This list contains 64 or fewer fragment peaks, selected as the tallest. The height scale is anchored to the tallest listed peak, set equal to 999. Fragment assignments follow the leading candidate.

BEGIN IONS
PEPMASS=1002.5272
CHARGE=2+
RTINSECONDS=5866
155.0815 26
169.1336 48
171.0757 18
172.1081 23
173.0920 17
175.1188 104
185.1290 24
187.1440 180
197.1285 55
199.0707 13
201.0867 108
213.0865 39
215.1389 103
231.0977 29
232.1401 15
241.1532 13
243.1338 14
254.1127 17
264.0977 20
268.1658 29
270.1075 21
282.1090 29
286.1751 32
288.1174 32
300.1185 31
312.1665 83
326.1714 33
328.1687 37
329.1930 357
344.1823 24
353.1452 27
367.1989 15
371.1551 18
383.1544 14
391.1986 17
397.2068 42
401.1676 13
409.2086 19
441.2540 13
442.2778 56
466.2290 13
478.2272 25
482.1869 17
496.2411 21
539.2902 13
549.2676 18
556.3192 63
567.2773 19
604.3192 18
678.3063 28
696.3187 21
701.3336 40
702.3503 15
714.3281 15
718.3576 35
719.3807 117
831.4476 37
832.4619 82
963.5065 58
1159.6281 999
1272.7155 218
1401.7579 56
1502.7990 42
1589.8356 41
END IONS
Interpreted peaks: 175.1188 (y1) | 232.1401 (y2) | 329.1930 (y3) | 442.2778 (y4) | 556.3192 (y5) | 719.3807 (y6) | 832.4619 (y7) | 963.5065 (y8) | 1159.6281 (y10) | 1272.7155 (y11) | 1401.7579 (y12) | 1502.7990 (y13) | 1589.8356 (y14) | 215.1389 (b2) | 286.1751 (b3) | 312.1665 (y3-NH3) | 539.2902 (y5-NH3) | 702.3503 (y6-NH3) | 197.1285 (b2-H2O) | 268.1658 (b3-H2O) | 397.2068 (b4-H2O) | 714.3281 (b7-H2O) | 187.1440 (a2) | 155.0815 (internal PG) | 173.0920 (internal AE-CO) | 185.1290 (internal IA) | 201.0867 (internal AE) | 213.0865 (internal TE-H2O) | 231.0977 (internal TE) | 243.1338 (internal EL) | 270.1075 (internal AES-H2O) | 288.1174 (internal AES) | 326.1714 (internal TEL-H2O) | 328.1687 (internal PVM) | 344.1823 (internal TEL) | 391.1986 (internal LYN) | 441.2540 (internal LPVM) | 604.3192 (internal PVMLY) | 718.3576 (internal PVMLYN)
Putative IDs:
#1 TIAESTELPVMLYNIPGR [0.99]
Elemental formula: C89H146N22O28S; Mass error: +0.0 ppm; Intensity explained: 85%; Bonds covered: 15 of 17; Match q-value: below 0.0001; Protein: 4-hydroxy-tetrahydrodipicolinate synthase (dapA, A0A0B6APH5); Position in protein: 123-140; Species: Priestia megaterium; Order not shown by the fragments: T1-I2, P9-V10

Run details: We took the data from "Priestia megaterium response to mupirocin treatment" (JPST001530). Species: Priestia megaterium NBRC 15308 = ATCC 14581. Sample details: strain: NBRC 15308 (ATCC 14581). Peptides were produced with trypsin as the protease. What were the spectra measured on? Q Exactive.